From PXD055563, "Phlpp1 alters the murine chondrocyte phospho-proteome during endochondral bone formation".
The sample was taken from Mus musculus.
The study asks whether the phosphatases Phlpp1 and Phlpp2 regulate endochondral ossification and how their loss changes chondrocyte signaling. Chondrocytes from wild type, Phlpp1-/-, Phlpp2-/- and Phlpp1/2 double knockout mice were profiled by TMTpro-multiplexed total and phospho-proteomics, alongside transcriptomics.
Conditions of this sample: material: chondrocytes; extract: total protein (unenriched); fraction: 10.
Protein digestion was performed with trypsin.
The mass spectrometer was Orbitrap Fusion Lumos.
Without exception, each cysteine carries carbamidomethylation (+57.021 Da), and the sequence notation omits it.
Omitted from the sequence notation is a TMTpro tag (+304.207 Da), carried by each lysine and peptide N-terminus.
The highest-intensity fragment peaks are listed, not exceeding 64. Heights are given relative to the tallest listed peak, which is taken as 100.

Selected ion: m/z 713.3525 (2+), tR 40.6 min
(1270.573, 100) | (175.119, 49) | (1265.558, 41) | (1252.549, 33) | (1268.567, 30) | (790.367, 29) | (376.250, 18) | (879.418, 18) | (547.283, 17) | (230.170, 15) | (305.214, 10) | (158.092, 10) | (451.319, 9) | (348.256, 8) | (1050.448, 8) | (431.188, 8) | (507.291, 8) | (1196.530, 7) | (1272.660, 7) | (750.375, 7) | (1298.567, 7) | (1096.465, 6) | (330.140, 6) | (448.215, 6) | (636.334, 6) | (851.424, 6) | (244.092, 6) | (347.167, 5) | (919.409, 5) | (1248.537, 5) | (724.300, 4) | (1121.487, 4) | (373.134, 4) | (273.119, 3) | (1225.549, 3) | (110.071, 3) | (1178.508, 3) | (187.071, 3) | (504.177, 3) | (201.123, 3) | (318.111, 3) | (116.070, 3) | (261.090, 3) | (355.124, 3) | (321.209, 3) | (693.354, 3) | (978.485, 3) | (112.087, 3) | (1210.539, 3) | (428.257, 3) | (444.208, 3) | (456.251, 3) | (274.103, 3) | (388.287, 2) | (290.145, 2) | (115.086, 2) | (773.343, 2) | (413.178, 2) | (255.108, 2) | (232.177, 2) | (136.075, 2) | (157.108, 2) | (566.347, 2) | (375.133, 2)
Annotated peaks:
- imm R-NH3, 112.09
- y_1-H2O, 157.11
- y_1-NH3, 158.09
- y_1, 175.12
- internal-EGG, 244.09
- y_2-NH3, 273.12
- internal-TGD, 274.10
- y_2, 290.15
- cleaved tag, 305.21
- internal-MEG, 318.11
- y_3-NH3, 330.14
- y_3, 347.17
- a_1, 348.26
- internal-EGGE, 373.13
- internal-MEGG, 375.13
- b_1, 376.25
- y_4-NH3, 431.19
- y_4, 448.22
- b_2, 507.29
- y_5, 547.28
- b_3, 636.33
- b_4, 693.35
- b_5, 750.38
- y_8-NH3, 773.34
- y_8, 790.37
- a_6, 851.42
- b_6, 879.42
- y_9, 919.41
- b_7, 978.49
- y_10, 1050.45
Best hit: AMEGGEVTGDR (confidence 99%)
Precursor error: +1.0 ppm
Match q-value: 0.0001
Protein: Ribosomal RNA processing protein 36 homolog (Rrp36, Q3UFY0)
Location: 18-28
Species: Mus musculus
Neutral mass: 1424.690 Da